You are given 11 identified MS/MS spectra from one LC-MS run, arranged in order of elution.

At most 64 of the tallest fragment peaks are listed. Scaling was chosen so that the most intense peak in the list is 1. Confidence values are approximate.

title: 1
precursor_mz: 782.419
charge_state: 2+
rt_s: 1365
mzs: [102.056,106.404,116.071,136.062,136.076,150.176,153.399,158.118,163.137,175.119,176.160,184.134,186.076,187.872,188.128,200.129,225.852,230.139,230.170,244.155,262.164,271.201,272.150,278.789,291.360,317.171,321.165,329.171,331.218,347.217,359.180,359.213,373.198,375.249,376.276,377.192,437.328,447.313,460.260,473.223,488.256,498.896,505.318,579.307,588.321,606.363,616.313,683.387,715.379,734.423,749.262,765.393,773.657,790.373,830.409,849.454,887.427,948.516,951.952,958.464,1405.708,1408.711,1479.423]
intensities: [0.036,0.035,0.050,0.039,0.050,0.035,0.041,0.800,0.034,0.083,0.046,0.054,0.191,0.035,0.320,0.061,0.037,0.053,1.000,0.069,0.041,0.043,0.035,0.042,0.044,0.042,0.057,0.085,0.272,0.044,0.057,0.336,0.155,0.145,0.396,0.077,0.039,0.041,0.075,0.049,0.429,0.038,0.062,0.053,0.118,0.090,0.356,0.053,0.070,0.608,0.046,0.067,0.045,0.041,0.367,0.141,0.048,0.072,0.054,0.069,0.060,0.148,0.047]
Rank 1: (+229.16)-EEQVDGATEK(+229.16)
ID confidence: 99%
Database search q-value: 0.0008
Neutral mass: 1562.823 Da
Fragment assignments: 230.170 cleaved tag, 734.423 y5, 488.256 b2, 376.276 y1, 830.409 b5, 616.313 b3, 359.213 b1, 331.218 a1, 849.454 y6, 588.321 a3, 606.363 y3, 460.260 a2, 948.516 y7, 715.379 b4, 958.464 b7, 505.318 y2, 887.427 b6, 102.056 E immonium

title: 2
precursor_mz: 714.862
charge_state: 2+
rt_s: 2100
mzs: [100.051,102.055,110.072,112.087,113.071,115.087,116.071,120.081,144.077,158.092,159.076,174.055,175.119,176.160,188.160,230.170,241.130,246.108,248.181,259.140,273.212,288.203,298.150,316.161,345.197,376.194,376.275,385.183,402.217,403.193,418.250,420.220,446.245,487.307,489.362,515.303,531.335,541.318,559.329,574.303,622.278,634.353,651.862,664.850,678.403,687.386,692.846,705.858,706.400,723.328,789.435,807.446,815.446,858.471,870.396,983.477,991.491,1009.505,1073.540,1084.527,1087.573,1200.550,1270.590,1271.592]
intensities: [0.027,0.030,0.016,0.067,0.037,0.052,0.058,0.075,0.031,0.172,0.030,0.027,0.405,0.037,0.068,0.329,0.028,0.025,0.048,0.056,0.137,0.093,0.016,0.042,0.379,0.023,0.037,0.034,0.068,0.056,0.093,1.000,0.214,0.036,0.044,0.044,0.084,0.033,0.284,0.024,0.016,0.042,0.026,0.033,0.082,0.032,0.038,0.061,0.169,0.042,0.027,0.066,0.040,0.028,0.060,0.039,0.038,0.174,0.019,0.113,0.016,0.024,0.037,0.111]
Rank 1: (+229.16)-DTLFTSDSGTR
ID confidence: 99%
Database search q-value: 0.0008
Neutral mass: 1427.709 Da
Fragment assignments: 420.220 y4, 175.119 y1, 345.197 b1, 230.170 cleaved tag, 559.329 b3, 446.245 b2, 1009.505 b7, 158.092 y1-NH3, 706.400 b4, 1084.527 y10, 418.250 a2, 531.335 a3, 678.403 a4, 120.081 F immonium, 112.087 R-NH3 immonium, 807.446 b5, 705.858 precursor-H2O 2+, 870.396 y8, 403.193 y4-NH3, 259.140 y2-NH3, 316.161 y3-NH3, 723.328 y7, 983.477 y9, 991.491 b7-H2O, 541.318 b3-H2O, 159.076 internal-GT, 789.435 b5-H2O, 246.108 internal-SGT, 622.278 y6

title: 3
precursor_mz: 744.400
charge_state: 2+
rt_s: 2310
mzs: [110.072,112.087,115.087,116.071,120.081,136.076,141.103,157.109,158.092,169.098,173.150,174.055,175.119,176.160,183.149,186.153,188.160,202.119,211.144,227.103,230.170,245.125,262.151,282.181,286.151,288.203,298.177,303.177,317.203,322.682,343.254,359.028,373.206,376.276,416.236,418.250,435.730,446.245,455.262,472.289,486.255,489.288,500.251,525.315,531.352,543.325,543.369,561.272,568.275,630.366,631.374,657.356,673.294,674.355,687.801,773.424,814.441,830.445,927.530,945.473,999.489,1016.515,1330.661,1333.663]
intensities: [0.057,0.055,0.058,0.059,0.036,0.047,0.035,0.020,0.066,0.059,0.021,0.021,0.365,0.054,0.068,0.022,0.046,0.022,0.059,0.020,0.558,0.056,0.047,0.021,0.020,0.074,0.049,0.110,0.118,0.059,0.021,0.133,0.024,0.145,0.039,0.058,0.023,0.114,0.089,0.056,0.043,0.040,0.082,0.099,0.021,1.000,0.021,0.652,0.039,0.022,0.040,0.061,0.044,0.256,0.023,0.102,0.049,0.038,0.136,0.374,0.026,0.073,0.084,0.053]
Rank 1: (+229.16)-SEDIVGDAPLSR
ID confidence: 99%
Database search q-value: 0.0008
Neutral mass: 1486.785 Da
Fragment assignments: 543.325 y5, 561.272 b3, 230.170 cleaved tag, 945.473 b7, 175.119 y1, 674.355 b4, 927.530 y9, 317.203 b1, 446.245 b2, 773.424 b5, 525.315 y5-H2O, 455.262 y4-NH3, 1016.515 b8, 183.149 internal-PL-CO, 158.092 y1-NH3, 211.144 internal-PL, 169.098 internal-AP, 418.250 a2, 472.289 y4, 245.125 y2-NH3, 112.087 R-NH3 immonium, 814.441 y8, 298.177 internal-PLS, 262.151 y2, 830.445 b6, 141.103 internal-AP-CO, 282.181 internal-APL, 157.109 y1-H2O

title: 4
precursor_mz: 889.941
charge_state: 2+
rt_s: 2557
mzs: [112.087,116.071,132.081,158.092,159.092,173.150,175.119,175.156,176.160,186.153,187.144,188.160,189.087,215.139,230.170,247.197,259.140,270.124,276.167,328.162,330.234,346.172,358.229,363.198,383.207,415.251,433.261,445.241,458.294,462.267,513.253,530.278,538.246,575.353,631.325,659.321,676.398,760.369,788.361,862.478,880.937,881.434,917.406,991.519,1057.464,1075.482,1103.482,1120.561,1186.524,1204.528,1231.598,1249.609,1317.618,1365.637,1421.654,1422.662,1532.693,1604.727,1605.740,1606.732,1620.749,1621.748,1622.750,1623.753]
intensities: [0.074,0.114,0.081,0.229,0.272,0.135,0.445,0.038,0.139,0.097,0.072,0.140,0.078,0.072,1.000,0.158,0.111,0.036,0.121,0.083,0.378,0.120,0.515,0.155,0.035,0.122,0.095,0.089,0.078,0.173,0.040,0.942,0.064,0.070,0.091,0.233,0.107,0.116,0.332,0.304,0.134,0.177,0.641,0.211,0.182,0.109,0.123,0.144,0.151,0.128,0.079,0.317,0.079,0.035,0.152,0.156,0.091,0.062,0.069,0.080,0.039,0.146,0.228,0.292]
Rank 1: (+229.16)-QGDEEEWTIVSTR
ID confidence: 99%
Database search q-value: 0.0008
Neutral mass: 1777.867 Da
Fragment assignments: 230.170 cleaved tag, 530.278 b3, 917.406 b6, 358.229 b1, 175.119 y1, 330.234 a1, 788.361 b5, 1249.609 y10, 862.478 y7, 159.092 W immonium, 659.321 b4, 158.092 y1-NH3, 991.519 y8, 881.434 precursor-NH3 2+, 462.267 y4, 1422.662 y12 isotope, 363.198 y3, 1421.654 y12, 1186.524 b8-H2O, 1120.561 y9, 880.937 precursor-H2O 2+, 1204.528 b8, 1103.482 b7, 415.251 b2, 276.167 y2, 346.172 y3-NH3, 760.369 a5, 259.140 y2-NH3, 1075.482 a7, 676.398 y6, 631.325 a4, 445.241 y4-NH3, 1317.618 b9, 1231.598 y10-H2O, 189.087 internal-ST, 112.087 R-NH3 immonium, 187.144 internal-TI-CO, 215.139 internal-TI, 575.353 y5, 513.253 b3-NH3

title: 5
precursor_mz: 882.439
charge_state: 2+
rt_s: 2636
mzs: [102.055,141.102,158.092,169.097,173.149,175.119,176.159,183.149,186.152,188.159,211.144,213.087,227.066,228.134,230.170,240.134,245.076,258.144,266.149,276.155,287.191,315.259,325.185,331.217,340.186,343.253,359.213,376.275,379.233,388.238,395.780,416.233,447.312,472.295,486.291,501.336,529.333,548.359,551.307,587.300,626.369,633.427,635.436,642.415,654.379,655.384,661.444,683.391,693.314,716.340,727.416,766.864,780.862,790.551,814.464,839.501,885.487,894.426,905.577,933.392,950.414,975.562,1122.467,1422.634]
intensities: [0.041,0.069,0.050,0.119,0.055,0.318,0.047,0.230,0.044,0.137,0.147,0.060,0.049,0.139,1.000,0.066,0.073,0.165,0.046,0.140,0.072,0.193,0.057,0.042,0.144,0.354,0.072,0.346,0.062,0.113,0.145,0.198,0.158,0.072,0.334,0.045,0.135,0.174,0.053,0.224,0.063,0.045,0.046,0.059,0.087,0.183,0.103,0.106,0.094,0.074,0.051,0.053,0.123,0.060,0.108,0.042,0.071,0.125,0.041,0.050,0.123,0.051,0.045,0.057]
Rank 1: (+229.16)-LWLGDQEGSSTADR
ID confidence: 90%
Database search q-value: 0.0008
Neutral mass: 1762.863 Da
Fragment assignments: 230.170 cleaved tag, 343.253 b1, 175.119 y1, 315.259 a1, 529.333 b2, 950.414 y9, 814.464 b5, 693.314 y7, 642.415 b3, 933.392 y9-NH3, 158.092 y1-NH3, 501.336 a2, 1122.467 y11, 102.055 E immonium

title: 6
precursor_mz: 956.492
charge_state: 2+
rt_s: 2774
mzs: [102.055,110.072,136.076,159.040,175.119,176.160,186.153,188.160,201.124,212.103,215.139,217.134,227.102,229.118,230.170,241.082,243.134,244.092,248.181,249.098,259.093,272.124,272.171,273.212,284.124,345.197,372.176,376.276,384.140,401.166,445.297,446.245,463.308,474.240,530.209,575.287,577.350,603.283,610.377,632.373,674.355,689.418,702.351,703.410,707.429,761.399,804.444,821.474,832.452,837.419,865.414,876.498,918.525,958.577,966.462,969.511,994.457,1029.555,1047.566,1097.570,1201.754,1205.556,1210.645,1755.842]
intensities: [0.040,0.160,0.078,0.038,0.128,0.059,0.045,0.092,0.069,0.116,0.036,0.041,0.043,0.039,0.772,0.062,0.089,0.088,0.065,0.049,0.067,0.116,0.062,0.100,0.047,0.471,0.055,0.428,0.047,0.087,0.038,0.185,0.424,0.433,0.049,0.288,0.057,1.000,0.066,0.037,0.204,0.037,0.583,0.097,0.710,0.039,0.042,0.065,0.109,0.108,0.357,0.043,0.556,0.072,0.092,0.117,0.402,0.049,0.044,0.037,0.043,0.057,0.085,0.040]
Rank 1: (+229.16)-DEEVYEPNPFSK(+229.16)
ID confidence: 99%
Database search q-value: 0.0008
Neutral mass: 1910.969 Da
Fragment assignments: 603.283 b3, 230.170 cleaved tag, 707.429 y4, 702.351 b4, 918.525 y6, 345.197 b1, 474.240 b2, 376.276 y1, 463.308 y2, 994.457 b6, 865.414 b5, 575.287 a3, 674.355 a4, 446.245 a2, 212.103 internal-PN, 837.419 a5, 966.462 a6, 136.076 Y immonium, 201.124 internal-EV-CO, 259.093 internal-EE, 610.377 y3, 821.474 y5, 241.082 internal-EE-H2O, 1205.556 b8, 1029.555 y7-H2O, 1047.566 y7, 227.102 internal-EP, 804.444 y5-NH3, 102.055 E immonium, 229.118 internal-EV, 445.297 y2-H2O, 689.418 y4-H2O

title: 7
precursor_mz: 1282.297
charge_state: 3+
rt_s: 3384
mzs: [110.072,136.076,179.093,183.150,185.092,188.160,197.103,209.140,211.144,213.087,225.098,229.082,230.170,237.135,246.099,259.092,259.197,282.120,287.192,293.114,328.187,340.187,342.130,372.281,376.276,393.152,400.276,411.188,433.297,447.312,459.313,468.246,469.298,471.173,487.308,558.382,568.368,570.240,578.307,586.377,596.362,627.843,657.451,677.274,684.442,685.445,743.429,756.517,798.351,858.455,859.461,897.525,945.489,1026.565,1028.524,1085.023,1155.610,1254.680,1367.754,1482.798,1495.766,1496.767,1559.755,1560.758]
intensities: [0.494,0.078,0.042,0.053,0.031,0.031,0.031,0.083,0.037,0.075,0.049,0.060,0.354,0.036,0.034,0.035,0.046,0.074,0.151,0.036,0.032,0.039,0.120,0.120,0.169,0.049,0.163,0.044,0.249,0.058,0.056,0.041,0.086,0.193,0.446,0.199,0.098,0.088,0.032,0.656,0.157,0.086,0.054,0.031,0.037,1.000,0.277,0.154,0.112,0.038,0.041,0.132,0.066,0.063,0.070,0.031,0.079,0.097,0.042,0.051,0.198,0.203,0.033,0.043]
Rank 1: (+229.16)-GLSVVPDEEVIDMYEGSHVPLEQM(+15.99)SDFYGK(+229.16)
ID confidence: 95%
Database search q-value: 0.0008
Neutral mass: 3843.869 Da
Fragment assignments: 685.445 b5, 586.377 b4, 110.072 H immonium, 487.308 b3, 230.170 cleaved tag, 743.429 y4, 433.297 y2, 1496.767 y11-CH4SO isotope, 558.382 a4, 1495.766 y11-CH4SO, 471.173 internal-PDEE, 376.276 y1, 400.276 b2, 596.362 y3, 287.192 b1, 897.525 b7, 372.281 a2, 342.130 internal-PDE, 568.368 b4-H2O, 1254.680 b10, 570.240 internal-PDEEV, 469.298 b3-H2O, 209.140 internal-HV-CO, 1155.610 b9, 136.076 Y immonium, 213.087 internal-PD, 282.120 internal-GSH, 1028.524 y7-CH4SO, 945.489 y6, 1026.565 b8, 459.313 a3, 657.451 a5, 183.150 internal-PL-CO, 1482.798 b12, 225.098 internal-SH, 259.197 a1, 1560.758 y11 isotope, 1367.754 b11, 468.246 internal-PLEQ, 859.461 y5 isotope, 340.187 internal-PLE, 858.455 y5, 211.144 internal-PL, 293.114 internal-YE, 237.135 internal-HV, 259.092 internal-EE, 1559.755 y11, 328.187 internal-VID, 185.092 internal-PD-CO, 197.103 internal-SH-CO, 1085.023 b18-H2O 2+

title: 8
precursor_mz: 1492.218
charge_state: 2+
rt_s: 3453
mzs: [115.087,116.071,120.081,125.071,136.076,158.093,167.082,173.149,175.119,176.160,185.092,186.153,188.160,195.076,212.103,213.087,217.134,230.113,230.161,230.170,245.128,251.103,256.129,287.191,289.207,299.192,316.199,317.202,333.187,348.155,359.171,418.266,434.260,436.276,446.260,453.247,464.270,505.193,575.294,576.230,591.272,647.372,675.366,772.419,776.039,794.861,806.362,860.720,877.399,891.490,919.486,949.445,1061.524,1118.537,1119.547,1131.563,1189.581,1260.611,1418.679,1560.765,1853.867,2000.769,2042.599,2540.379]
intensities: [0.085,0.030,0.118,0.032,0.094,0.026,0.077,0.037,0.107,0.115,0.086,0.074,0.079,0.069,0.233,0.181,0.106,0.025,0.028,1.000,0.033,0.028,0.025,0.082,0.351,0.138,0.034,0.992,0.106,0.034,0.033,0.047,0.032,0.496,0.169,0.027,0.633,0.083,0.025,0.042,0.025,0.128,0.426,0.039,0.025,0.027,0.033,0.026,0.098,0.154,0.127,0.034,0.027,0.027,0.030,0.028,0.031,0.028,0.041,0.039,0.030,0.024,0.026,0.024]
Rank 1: (+229.16)-SFPNPFPDYEAAASAAGLAAGSAEETGR
ID confidence: 99%
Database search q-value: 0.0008
Neutral mass: 2982.421 Da
Fragment assignments: 230.170 cleaved tag, 317.202 b1, 464.270 b2, 436.276 a2, 675.366 b4, 289.207 a1, 212.103 internal-PN, 213.087 internal-PD, 446.260 b2-H2O, 891.490 a6, 647.372 a4, 919.486 b6, 120.081 F immonium, 175.119 y1, 217.134 internal-FP-CO, 333.187 y3, 877.399 y9, 136.076 Y immonium, 185.092 internal-PD-CO, 505.193 internal-PDYE, 576.230 internal-PDYEA, 1418.679 y16, 1560.765 y18, 772.419 b5, 806.362 y8, 359.171 internal-FPN, 245.128 internal-FP, 1189.581 y13, 1119.547 y12 isotope, 1260.611 y14, 1131.563 b8, 1118.537 y12, 1061.524 y11, 158.093 y1-NH3, 230.113 internal-AAS, 591.272 y5

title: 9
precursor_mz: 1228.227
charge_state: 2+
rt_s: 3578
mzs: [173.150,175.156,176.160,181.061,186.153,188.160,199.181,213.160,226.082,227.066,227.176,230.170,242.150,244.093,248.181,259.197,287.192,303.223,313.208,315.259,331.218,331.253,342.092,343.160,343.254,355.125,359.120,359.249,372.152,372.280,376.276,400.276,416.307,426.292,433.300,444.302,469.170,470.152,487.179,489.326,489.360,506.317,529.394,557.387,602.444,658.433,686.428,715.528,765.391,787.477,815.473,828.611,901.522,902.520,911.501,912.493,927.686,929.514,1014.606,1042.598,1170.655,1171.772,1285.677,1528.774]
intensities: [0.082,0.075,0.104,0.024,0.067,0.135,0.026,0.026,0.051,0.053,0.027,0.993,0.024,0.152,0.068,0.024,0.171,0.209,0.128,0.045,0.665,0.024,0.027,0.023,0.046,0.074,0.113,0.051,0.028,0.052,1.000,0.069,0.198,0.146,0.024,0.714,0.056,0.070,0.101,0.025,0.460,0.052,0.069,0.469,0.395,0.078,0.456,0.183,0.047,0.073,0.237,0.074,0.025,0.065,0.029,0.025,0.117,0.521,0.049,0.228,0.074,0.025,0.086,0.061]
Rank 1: (+229.16)-TILEENIQDQDVLLLIK(+229.16)
ID confidence: 99%
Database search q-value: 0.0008
Neutral mass: 2454.439 Da
Fragment assignments: 376.276 y1, 230.170 cleaved tag, 444.302 b2, 331.218 b1, 929.514 b6, 557.387 b3, 489.360 y2, 686.428 b4, 602.444 y3, 815.473 b5, 1042.598 b7, 303.223 a1, 416.307 a2, 715.528 y4, 244.093 internal-EN, 426.292 b2-H2O, 927.686 y6, 359.120 internal-DQD, 487.179 internal-QDQD, 1285.677 b9, 658.433 a4, 1170.655 b8, 828.611 y5, 787.477 a5, 529.394 a3, 1528.774 b11, 359.249 y1-NH3, 226.082 internal-EN-H2O, 1014.606 a7, 911.501 b6-H2O, 372.152 internal-QDQ, 227.176 internal-IL, 199.181 internal-IL-CO, 213.160 internal-VL, 901.522 a6, 912.493 b6-NH3, 242.150 internal-IQ, 343.160 internal-QDV

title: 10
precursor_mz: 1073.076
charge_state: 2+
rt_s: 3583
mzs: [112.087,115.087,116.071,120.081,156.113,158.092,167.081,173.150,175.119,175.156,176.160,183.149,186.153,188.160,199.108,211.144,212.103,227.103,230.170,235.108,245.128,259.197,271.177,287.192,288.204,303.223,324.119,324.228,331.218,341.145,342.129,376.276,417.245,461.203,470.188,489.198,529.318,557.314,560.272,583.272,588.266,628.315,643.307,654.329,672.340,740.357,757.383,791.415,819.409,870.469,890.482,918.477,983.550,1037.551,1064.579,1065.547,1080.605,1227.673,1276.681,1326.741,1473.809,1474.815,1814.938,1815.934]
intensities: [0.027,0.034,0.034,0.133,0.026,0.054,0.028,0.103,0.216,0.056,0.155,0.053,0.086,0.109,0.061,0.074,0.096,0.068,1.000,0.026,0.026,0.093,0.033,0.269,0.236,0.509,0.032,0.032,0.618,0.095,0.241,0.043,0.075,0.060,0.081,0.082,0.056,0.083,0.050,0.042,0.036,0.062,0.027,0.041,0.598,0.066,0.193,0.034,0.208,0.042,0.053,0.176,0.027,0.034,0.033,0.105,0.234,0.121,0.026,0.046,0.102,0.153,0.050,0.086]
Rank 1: (+229.16)-TPEDFVFPLLPNEELR
ID confidence: 99%
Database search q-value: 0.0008
Neutral mass: 2144.137 Da
Fragment assignments: 230.170 cleaved tag, 331.218 b1, 672.340 b4, 303.223 a1, 342.129 internal-PED, 288.204 y2, 1080.605 y9, 175.119 y1, 819.409 b5, 757.383 y6, 918.477 b6, 1474.815 y12 isotope, 120.081 F immonium, 1227.673 y10, 1065.547 b7, 1473.809 y12, 212.103 internal-PN, 341.145 internal-PNE, 1815.934 y15 isotope, 557.314 b3, 489.198 internal-PEDF, 470.188 internal-PNEE, 417.245 y3, 211.144 internal-PL, 227.103 internal-PE, 740.357 y6-NH3, 199.108 internal-PE-CO, 529.318 a3, 158.092 y1-NH3, 183.149 internal-PL-CO, 890.482 a6, 1814.938 y15, 1326.741 y11, 583.272 internal-PNEEL, 870.469 y7, 654.329 b4-H2O, 588.266 internal-PEDFV, 1037.551 a7, 791.415 a5, 271.177 y2-NH3, 324.119 internal-PED-H2O, 324.228 internal-PLL, 983.550 y8, 112.087 R-NH3 immonium, 643.307 y5-NH3, 245.128 internal-FP

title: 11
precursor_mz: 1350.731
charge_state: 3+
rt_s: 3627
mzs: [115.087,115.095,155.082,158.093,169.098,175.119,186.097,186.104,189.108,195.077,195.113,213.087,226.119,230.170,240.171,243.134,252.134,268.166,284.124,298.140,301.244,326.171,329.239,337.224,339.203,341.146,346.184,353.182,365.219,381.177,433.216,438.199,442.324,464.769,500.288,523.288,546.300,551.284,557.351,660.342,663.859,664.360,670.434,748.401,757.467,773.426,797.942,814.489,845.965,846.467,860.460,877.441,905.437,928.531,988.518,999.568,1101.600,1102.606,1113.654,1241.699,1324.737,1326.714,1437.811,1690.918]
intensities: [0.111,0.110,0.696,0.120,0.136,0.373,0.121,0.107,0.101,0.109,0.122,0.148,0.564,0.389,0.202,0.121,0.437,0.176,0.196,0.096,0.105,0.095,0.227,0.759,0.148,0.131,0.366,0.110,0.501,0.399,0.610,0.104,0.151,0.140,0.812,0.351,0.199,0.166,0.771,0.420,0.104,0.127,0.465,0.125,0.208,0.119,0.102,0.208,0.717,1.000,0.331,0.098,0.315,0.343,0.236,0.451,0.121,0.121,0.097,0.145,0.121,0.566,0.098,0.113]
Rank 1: (+229.16)-VLDLSGNALETLPPGEGLGPAEPPGLPQLQSLNLSGNR
ID confidence: 99%
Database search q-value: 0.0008
Neutral mass: 4049.171 Da
Fragment assignments: 846.467 y16 2+ isotope, 557.351 b3, 845.965 y16 2+, 155.082 internal-PG, 433.216 y4, 1326.714 y12, 226.119 internal-PQ, 365.219 internal-LPPG, 670.434 b4, 999.568 b8, 252.134 internal-PPG, 660.342 y6, 381.177 internal-PPGE, 230.170 cleaved tag, 175.119 y1, 346.184 y3, 928.531 b7, 860.460 y8, 988.518 y9, 329.239 b1, 757.467 b5, 814.489 b6, 546.300 y5, 284.124 internal-PGE, 268.166 internal-LGP, 551.284 internal-PPGEGL, 442.324 b2, 339.203 internal-LPQ, 1241.699 b10, 169.098 internal-PA, 341.146 internal-PGEG, 664.360 y12 2+ isotope, 195.113 internal-PP, 1324.737 b11-H2O, 1102.606 y10 isotope, 1101.600 y10, 243.134 internal-LE, 158.093 y1-NH3, 773.426 y7, 1690.918 y16, 301.244 a1, 663.859 y12 2+, 438.199 internal-PPGEG, 1437.811 b12-H2O, 298.140 internal-PAE

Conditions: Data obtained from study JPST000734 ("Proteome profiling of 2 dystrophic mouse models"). Derived from Mus musculus. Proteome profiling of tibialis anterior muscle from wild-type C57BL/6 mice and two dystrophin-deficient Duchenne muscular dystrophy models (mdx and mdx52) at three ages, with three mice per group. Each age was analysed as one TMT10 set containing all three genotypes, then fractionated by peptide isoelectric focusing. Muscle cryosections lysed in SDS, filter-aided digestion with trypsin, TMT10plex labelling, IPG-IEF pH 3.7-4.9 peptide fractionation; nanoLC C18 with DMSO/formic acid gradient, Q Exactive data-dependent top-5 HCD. Proteolysis was carried out with trypsin. The fragmentation method was HCD, and the measurements were made on Q Exactive.